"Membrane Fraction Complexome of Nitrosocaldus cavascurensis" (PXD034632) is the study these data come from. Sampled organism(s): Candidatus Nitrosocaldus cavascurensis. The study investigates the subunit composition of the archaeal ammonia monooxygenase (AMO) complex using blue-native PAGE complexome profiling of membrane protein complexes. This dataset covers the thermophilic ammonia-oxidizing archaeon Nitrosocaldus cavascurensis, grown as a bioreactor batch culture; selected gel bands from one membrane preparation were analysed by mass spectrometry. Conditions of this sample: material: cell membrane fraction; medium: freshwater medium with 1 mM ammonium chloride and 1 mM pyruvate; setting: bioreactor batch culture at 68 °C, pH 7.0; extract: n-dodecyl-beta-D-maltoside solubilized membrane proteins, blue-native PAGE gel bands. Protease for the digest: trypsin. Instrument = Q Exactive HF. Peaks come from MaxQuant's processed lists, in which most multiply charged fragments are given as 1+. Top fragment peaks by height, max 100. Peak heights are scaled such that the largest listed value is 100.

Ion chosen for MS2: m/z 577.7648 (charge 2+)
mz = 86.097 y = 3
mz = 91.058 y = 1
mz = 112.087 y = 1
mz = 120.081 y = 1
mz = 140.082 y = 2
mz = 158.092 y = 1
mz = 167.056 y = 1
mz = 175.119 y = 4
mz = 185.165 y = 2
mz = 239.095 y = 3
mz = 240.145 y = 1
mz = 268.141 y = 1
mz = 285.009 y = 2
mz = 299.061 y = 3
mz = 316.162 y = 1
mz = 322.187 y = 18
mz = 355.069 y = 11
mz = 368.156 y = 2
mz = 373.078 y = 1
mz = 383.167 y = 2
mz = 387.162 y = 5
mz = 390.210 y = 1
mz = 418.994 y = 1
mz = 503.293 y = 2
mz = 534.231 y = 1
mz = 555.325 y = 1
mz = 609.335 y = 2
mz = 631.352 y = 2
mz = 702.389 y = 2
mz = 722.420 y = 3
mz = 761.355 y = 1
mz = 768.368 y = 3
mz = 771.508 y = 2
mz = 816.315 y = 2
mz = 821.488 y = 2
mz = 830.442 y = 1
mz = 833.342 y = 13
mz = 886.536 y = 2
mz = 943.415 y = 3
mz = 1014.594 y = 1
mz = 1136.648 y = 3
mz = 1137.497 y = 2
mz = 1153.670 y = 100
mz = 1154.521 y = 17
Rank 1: RDDFPSDFR (confidence 99%)
Modified residues: none
Formula: C50H71N15O17
Calculated mass: 1153.5152 Da
Cleavages seen: 4 of 8
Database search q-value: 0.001
From protein: Putative Surface associated S-layer protein (NCAV_0187, A0A2K5AP30)
Protein positions: 1093-1101
Protein's organism: Candidatus Nitrosocaldus
Observed mass: 1153.515 Da
Peptide ends: one end was not made by the enzyme
Fragment annotation: 175.119 [y1+], 322.187 [y2+], 768.368 [y6+], 387.162 [b3+], 534.231 [b4+], 833.342 [b7+], 158.092 [y1-NH3+], 816.315 [b7-NH3+], 1154.521 [prec+], 112.087 [imm. R-NH3], 120.081 [imm. F]